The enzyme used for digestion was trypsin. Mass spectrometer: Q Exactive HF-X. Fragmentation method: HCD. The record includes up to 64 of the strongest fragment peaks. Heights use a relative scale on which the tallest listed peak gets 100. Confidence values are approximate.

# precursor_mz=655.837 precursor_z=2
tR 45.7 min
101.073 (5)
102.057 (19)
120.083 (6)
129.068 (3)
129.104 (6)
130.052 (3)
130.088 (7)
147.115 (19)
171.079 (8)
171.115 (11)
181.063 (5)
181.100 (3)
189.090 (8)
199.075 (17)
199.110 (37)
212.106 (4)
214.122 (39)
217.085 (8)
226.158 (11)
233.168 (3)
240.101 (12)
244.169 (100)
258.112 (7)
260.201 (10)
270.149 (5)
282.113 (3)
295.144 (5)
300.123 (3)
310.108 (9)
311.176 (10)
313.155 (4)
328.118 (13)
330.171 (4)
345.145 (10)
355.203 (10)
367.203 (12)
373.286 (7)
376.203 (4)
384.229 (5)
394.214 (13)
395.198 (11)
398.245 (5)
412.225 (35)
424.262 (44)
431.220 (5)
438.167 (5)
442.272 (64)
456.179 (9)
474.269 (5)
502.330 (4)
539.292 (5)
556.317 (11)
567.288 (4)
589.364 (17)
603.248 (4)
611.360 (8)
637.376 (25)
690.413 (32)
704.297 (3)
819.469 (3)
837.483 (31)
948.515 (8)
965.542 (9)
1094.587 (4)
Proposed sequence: ESEQFTSELIK
Posterior probability: 99%
Next best: none close
Formula: C57H91N13O22 | Theoretical neutral mass: 1309.6402 Da | Bond coverage: 9 of 10 | Source protein: RNA helicase transcriptional accessory protein (tex, A0A1D2LP95) | Organism: Brochothrix thermosphacta | Observed mass: 1309.659 Da | Stretches of unproven order: E1-S2
Assigned peaks:
101.073 (5) imm. Q
102.057 (19) a1
120.083 (6) imm. F
129.068 (3) ?
129.104 (6) y1-18
130.052 (3) ?
130.088 (7) y1-17
147.115 (19) y1
171.079 (8) ?
171.115 (11) ?
181.063 (5) ?
181.100 (3) ?
189.090 (8) a2
199.075 (17) b2-18
199.110 (37) ?
212.106 (4) ?
214.122 (39) ?
217.085 (8) b2
226.158 (11) ?
233.168 (3) ?
240.101 (12) ?
244.169 (100) ?
258.112 (7) ?
260.201 (10) y2
270.149 (5) ?
282.113 (3) ?
295.144 (5) ?
300.123 (3) ?
310.108 (9) ?
311.176 (10) ?
313.155 (4) ?
328.118 (13) b3-18
330.171 (4) int(SEL)
345.145 (10) int(SEQ)
355.203 (10) ?
367.203 (12) ?
373.286 (7) y3
376.203 (4) ?
384.229 (5) ?
394.214 (13) ?
395.198 (11) ?
398.245 (5) ?
412.225 (35) ?
424.262 (44) ?
431.220 (5) int(TSEL)
438.167 (5) ?
442.272 (64) ?
456.179 (9) b4-18
474.269 (5) y8-18^2+
502.330 (4) y4
539.292 (5) ?
556.317 (11) ?
567.288 (4) ?
589.364 (17) y5
603.248 (4) b5-18
611.360 (8) ?
637.376 (25) ?
690.413 (32) y6
704.297 (3) b6-18
819.469 (3) y7-18
837.483 (31) y7
948.515 (8) y8-17
965.542 (9) y8
1094.587 (4) y9